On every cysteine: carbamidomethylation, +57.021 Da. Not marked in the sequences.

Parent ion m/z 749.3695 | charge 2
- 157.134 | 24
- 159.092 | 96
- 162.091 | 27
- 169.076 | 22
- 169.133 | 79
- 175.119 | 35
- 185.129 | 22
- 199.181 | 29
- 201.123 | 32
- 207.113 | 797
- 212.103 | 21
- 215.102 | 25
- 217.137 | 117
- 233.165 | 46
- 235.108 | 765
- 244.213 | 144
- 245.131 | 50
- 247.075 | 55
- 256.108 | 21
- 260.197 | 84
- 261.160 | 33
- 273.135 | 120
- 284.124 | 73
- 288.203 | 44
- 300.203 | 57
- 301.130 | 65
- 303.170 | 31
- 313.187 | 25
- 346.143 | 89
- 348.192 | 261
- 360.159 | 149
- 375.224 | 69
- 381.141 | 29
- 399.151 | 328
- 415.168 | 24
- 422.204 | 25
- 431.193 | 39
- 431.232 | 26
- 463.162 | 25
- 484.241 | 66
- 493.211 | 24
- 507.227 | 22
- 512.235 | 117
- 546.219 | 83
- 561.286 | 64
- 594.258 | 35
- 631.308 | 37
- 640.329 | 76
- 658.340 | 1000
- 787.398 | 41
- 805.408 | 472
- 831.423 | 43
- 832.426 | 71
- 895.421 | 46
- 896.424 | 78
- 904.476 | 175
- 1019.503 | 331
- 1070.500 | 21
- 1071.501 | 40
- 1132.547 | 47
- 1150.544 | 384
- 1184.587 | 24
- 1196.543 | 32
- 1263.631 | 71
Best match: SFIMDVFPGEDIK
Probability correct: 0.99
Next best: none
Mods: none | Chemical formula: C69H104N14O21S | Monoisotopic mass: 1496.7221 Da | Precursor mass error: +1.6 ppm | Bonds covered: 9 of 12 | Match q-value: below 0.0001 | Source protein: C2 domain containing protein (EHI_069320, C4LWM0) | Protein positions: 52-64 | Protein's organism: Entamoeba histolytica | Precursor neutral mass: 1496.724 Da | Residues whose order the peaks leave open: S1-F2, G9-E10, I12-K13
Ions assigned:
| m/z | ion |
|---|---|
| 207.113 | a2+ |
| 215.102 | internal DV |
| 217.137 | internal IM-CO |
| 233.165 | internal FI-CO |
| 235.108 | b2+ |
| 245.131 | internal IM |
| 247.075 | internal MD |
| 260.197 | y2+ |
| 261.160 | internal FI |
| 284.124 | internal PGE |
| 346.143 | internal MDV |
| 348.192 | b3+ |
| 360.159 | internal IMD |
| 375.224 | y3+ |
| 399.151 | internal PGED |
| 431.193 | internal FPGE |
| 493.211 | internal MDVF |
| 507.227 | internal FIMD |
| 512.235 | internal PGEDI |
| 561.286 | y5+ |
| 594.258 | b5+ |
| 640.329 | y6-H2O+ |
| 658.340 | y6+ |
| 787.398 | y7-H2O+ |
| 805.408 | y7+ |
| 904.476 | y8+ |
| 1019.503 | y9+ |
| 1150.544 | y10+ |
| 1263.631 | y11+ |

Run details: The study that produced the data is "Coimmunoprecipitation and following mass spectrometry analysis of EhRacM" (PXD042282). The origin of the sample is Entamoeba histolytica HM-1:IMSS. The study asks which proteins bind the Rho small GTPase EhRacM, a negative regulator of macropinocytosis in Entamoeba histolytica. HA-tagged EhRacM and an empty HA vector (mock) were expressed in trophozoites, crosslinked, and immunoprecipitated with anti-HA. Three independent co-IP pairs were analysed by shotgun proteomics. Recorded for this sample: strain: HM-1:IMSS; material: trophozoites; genotype: empty vector (pEhEx-HA mock); treatment: DSP crosslinking; medium: BIS medium; extract: anti-HA co-immunoprecipitation eluate. The proteins had been digested by trypsin. Data were collected on Orbitrap Fusion Lumos.